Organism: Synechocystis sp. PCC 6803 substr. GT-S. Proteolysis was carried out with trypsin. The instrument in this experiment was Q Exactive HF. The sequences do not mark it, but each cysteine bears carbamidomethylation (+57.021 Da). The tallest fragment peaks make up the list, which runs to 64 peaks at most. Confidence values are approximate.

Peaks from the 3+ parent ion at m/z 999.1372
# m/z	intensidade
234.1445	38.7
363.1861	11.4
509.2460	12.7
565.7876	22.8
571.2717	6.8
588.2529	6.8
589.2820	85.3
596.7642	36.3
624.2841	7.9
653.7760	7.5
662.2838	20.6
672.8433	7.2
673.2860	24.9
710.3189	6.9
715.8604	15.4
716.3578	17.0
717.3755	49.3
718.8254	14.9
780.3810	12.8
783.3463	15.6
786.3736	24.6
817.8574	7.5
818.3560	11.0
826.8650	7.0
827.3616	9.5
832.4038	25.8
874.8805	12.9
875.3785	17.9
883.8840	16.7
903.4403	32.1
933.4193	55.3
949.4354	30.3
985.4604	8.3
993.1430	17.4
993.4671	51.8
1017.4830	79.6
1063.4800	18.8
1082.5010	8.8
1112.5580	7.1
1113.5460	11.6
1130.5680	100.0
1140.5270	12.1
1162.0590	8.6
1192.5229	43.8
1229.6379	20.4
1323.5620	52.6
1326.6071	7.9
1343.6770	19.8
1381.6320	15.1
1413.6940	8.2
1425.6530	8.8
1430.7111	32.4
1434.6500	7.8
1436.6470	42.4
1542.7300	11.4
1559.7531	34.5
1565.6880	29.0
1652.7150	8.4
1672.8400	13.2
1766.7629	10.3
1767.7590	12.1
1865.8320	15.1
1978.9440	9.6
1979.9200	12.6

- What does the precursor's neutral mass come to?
  The value is 2994.390 Da, the product of (m/z − 1.00728) and 3.

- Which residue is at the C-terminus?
  K, lysine.

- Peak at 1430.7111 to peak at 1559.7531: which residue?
  A gap of 129.0420 fits glutamate (E), residue mass 129.0426.

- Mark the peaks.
  234.1445 -> y2+, 363.1861 -> y3+, 589.2820 -> y5+, 717.3755 -> y6+, 832.4038 -> y7+, 903.4403 -> y8+, 1017.4830 -> y9+, 509.2460 -> y9++, 1130.5680 -> y10+, 565.7876 -> y10++, 1229.6379 -> y11+, 1343.6770 -> y12+, 1430.7111 -> y13+, 715.8604 -> y13++, 1559.7531 -> y14+, 780.3810 -> y14++, 1672.8400 -> y15+, 1162.0590 -> y20++, 673.2860 -> b6+, 786.3736 -> b7+, 949.4354 -> b8+, 1063.4800 -> b9+, 1192.5229 -> b10+, 596.7642 -> b10++, 1323.5620 -> b11+, 662.2838 -> b11++, 1436.6470 -> b12+, 718.8254 -> b12++, 1565.6880 -> b13+, 783.3463 -> b13++, 1652.7150 -> b14+, 826.8650 -> b14++, 1766.7629 -> b15+, 883.8840 -> b15++, 1865.8320 -> b16+, 933.4193 -> b16++, 1082.5010 -> b19++, 1381.6320 -> b24++, 571.2717 -> y5-H2O+, 1112.5580 -> y10-H2O+, 1113.5460 -> y10-NH3+, 1413.6940 -> y13-NH3+, 1542.7300 -> y14-NH3+, 588.2529 -> b10-NH3++, 653.7760 -> b11-NH3++, 710.3189 -> b12-NH3++, 817.8574 -> b14-H2O++, 818.3560 -> b14-NH3++, 874.8805 -> b15-H2O++, 875.3785 -> b15-NH3++, 993.4671 -> p-NH3+++, 716.3578 -> y13++ isotope, 827.3616 -> b14++ isotope, 1767.7590 -> b15+ isotope

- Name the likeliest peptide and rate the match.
  #1 TREGNDLYNEMIESNVINADKPEESK	99%

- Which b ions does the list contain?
  b6, b7, b8, b9, b10, b11, b12, b13, b14, b15, b16, b19 and b24.

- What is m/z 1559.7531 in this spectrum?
  The m/z 1559.7531 peak is y14+, meaning the last 14 residues (ESNVINADKPEESK), charge 1+.